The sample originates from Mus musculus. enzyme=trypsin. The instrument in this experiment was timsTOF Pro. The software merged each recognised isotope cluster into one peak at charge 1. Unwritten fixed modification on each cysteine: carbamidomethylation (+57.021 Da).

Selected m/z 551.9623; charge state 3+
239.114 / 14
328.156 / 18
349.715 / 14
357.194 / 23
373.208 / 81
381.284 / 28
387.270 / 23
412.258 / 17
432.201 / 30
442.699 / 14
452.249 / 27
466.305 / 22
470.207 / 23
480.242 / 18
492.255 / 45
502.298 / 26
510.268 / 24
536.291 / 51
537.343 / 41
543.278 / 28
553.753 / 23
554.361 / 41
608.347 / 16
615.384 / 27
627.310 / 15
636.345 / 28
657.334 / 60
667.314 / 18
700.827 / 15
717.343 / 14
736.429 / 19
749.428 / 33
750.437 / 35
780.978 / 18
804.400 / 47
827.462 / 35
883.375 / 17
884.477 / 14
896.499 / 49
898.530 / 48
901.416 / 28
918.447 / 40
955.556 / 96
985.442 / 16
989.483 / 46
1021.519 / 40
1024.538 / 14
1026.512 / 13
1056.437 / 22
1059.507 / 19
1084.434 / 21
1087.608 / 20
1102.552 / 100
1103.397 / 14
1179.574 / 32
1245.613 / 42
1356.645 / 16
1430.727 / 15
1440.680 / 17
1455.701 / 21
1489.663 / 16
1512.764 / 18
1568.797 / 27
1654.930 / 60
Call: LLS(-18.01)LGAQANFFHPEK
Probability correct: 85%
Next best: other (prob. 15%)
Mods: dehydration on S3 | Theoretical neutral mass: 1652.8675 Da | Mass error: -1.5 ppm | Intensity explained: 28% | Backbone bonds with an ion: 9 of 14 | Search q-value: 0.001 | Measured neutral mass: 1652.865 Da | Residues whose order the peaks leave open: L1-L4, P13-K15
Ions assigned: 373.21 is y3, 657.33 is y5, 804.40 is y6, 989.48 is y8, 492.26 is y4-H2O, 1245.61 is y11, 537.34 is b6, 918.45 is y7, 432.20 is int(FFH), 901.42 is y7-NH3, 510.27 is y4, 466.31 is b5, 736.43 is b8